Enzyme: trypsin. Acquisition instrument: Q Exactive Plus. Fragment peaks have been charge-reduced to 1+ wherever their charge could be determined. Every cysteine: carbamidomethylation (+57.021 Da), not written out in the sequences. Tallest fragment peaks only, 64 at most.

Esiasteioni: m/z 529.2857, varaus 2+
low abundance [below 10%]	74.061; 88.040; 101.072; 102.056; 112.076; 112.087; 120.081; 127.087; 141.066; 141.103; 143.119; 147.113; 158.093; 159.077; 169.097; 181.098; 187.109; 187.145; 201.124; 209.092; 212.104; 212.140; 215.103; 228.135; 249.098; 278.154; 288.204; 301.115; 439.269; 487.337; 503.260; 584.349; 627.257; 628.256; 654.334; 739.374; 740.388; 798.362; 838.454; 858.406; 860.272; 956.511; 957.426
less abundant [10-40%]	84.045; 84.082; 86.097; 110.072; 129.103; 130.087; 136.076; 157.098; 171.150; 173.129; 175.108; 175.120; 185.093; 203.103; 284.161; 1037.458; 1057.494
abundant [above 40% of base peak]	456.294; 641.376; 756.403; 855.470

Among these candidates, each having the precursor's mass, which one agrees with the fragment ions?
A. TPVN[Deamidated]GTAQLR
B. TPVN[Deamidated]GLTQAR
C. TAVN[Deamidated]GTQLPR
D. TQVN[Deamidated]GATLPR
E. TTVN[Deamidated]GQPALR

Chosen: E (TTVN[Deamidated]GQPALR). Matches (b and y ions) = 3 for A, 2 for B, 2 for C, 2 for D and 9 for E.

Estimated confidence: very strong, 99%
Peak labels: 175.12: y1, 288.20: y2, 456.29: y4, 584.35: y5, 641.38: y6, 756.40: y7, 855.47: y8, 956.51: y9, 203.10: b2, 158.09: y1-17, 439.27: y4-17, 739.37: y7-17, 185.09: b2-18, 284.16: b3-18, 74.06: a1, 175.11: a2, 141.10: internal PA-28, 169.10: internal PA, 173.13: internal TV-28, 187.11: internal VN[Deamidated]-28, 201.12: internal TV, 215.10: internal VN[Deamidated], 301.12: internal N[Deamidated]GQ, 84.05: immonium Q-17, 86.10: immonium L/I, 101.07: immonium Q, 112.09: immonium R-17